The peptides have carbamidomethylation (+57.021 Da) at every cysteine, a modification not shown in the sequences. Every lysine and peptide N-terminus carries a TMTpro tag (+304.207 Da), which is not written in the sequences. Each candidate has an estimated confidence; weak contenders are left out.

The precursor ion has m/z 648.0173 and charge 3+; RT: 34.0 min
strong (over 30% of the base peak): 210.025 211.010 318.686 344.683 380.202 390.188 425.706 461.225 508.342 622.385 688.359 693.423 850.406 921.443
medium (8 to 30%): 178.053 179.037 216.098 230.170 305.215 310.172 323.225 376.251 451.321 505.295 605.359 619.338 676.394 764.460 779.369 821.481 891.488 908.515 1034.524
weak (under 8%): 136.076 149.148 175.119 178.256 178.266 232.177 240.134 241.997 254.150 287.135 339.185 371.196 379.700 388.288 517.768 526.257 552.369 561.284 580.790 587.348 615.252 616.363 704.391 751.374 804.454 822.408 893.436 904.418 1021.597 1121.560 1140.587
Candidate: AENCAALSGAANGK - 99%
Modified residues: only the fixed ones; Molecular formula: C68[13C]14H138N20[15N]4O27S; Error: +3.4 ppm; Cleavages seen: 13 of 13; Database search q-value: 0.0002; Species: Mus musculus; Precursor neutral mass: 1941.030 Da
Assigned peaks: 451.321: y1; 508.342: y2; 622.385: y3; 693.423: y4; 764.460: y5; 821.481: y6; 908.515: y7; 1021.597: y8; 376.251: b1; 505.295: b2; 619.338: b3; 779.369: b4; 850.406: b5; 921.443: b6; 1034.524: b7; 1121.560: b8; 605.359: y3-NH3; 676.394: y4-NH3; 804.454: y6-NH3; 891.488: y7-NH3; 904.418: b6-NH3; 751.374: a4; 822.408: a5; 216.098: int(SGA); 287.135: int(SGAA); 305.215: tag ion

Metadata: Species sampled: Mus musculus. The sample: material: heart. Protease used: trypsin. Peptides were fragmented with HCD and the spectra were recorded on Orbitrap Fusion Lumos.